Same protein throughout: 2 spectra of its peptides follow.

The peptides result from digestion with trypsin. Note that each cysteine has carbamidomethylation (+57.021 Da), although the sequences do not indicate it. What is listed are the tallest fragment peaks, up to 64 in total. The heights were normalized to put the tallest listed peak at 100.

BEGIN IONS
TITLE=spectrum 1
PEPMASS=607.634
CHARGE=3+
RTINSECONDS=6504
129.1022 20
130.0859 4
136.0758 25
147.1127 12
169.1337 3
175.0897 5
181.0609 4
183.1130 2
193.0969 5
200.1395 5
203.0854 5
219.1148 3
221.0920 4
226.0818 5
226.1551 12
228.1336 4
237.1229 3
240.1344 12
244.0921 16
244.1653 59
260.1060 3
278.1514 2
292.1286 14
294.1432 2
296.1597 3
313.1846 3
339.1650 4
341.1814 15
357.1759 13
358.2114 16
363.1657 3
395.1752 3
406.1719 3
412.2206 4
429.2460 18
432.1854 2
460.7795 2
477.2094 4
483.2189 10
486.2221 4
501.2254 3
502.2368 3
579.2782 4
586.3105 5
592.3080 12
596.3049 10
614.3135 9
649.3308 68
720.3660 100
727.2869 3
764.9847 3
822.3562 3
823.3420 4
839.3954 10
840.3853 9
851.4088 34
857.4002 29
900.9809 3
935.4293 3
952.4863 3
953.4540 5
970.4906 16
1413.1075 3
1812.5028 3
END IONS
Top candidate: EKNEIENLMAGYANPK
Probability: 0.99
Annotation: 129.10 (y1-H2O), 130.09 (y1-NH3), 136.08 (immonium Y), 147.11 (y1), 175.09 (internal MA-CO), 193.10 (internal GY-CO), 200.14 (internal NL-CO), 203.09 (internal MA), 221.09 (internal GY), 226.08 (internal NE-H2O), 226.16 (y2-H2O), 228.13 (internal NL), 240.13 (b2-H2O), 244.09 (internal NE), 244.17 (y2), 260.11 (internal MAG), 292.13 (internal AGY), 339.17 (internal NEI-H2O), 341.18 (y3-NH3), 357.18 (internal NEI), 358.21 (y3), 363.17 (internal AGYA), 406.17 (internal GYAN), 412.22 (y4-NH3), 429.25 (y4), 483.22 (b4-H2O), 486.22 (internal NEIE), 501.23 (b4), 592.31 (y5), 596.30 (b5-H2O), 614.31 (b5), 649.33 (y6), 720.37 (y7), 839.40 (b7-H2O), 851.41 (y8), 857.40 (b7), 953.45 (b8-NH3), 970.49 (b8)

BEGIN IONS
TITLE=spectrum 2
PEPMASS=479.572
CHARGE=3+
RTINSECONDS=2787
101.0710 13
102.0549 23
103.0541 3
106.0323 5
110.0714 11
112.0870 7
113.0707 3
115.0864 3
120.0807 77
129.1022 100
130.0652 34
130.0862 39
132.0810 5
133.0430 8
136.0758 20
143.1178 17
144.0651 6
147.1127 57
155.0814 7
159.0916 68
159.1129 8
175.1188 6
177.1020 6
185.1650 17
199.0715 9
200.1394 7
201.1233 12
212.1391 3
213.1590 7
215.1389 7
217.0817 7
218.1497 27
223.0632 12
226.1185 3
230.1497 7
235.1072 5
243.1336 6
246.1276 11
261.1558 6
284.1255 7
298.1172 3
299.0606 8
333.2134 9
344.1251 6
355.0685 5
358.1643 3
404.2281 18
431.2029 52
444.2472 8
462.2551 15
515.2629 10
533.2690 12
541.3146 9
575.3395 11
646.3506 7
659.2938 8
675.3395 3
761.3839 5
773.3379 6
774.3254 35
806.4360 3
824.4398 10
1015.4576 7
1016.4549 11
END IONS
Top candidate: QYRPMDIEWAK
Probability: 0.99
Annotation: 101.07 (a1), 102.05 (immonium E), 112.09 (immonium R-NH3), 129.10 (y1-H2O), 130.09 (y1-NH3), 136.08 (immonium Y), 147.11 (y1), 159.09 (immonium W), 200.14 (y2-H2O), 201.12 (y2-NH3), 215.14 (internal IE-CO), 218.15 (y2), 243.13 (internal IE), 344.13 (internal PMD), 404.23 (y3), 431.20 (b3-NH3), 515.26 (y4-H2O), 533.27 (y4), 646.35 (y5), 659.29 (b5-NH3), 761.38 (y6), 773.34 (b6-H2O), 774.33 (b6-NH3), 1015.46 (b8-H2O), 1016.45 (b8-NH3)

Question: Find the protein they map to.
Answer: Phosphoenolpyruvate synthase (ppsA, P56070, Helicobacter pylori).

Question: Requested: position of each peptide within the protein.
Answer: QYRPMDIEWAK (314-324), EKNEIENLMAGYANPK (547-562).

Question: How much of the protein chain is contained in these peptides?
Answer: 27 of its 812 residues (3%).